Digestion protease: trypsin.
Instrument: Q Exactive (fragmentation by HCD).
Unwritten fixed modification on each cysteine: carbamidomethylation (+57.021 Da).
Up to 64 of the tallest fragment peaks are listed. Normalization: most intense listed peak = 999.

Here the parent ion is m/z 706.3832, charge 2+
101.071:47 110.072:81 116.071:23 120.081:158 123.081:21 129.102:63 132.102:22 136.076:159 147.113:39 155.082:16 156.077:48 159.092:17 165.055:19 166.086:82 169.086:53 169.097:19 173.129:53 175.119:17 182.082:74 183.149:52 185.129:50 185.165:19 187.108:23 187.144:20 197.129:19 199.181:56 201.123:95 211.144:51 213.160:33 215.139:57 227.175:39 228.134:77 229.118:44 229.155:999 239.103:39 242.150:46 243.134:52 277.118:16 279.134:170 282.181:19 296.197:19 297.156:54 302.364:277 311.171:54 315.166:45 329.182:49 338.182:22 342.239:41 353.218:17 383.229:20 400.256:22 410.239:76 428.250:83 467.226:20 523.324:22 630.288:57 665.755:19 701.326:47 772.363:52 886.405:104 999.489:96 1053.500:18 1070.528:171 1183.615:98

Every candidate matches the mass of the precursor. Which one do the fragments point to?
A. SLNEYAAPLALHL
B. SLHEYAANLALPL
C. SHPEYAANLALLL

(B)
b and y ions matched in the spectrum: 3 for A, 13 for B and 1 for C.

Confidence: 0.99
Labelled peaks: imm(H) (110.072); y1+ (132.102); imm(Y) (136.076); a2+ (173.129); int(LA) (185.129); b2+ (201.123); y2-H2O+ (211.144); int(NL) (228.134); y2+ (229.155); int(ALP) (282.181); b3+ (338.182); y3+ (342.239); b4+ (467.226); b5+ (630.288); b6+ (701.326); b7+ (772.363); b8+ (886.405); b9+ (999.489); b10-NH3+ (1053.500); b10+ (1070.528); b11+ (1183.615)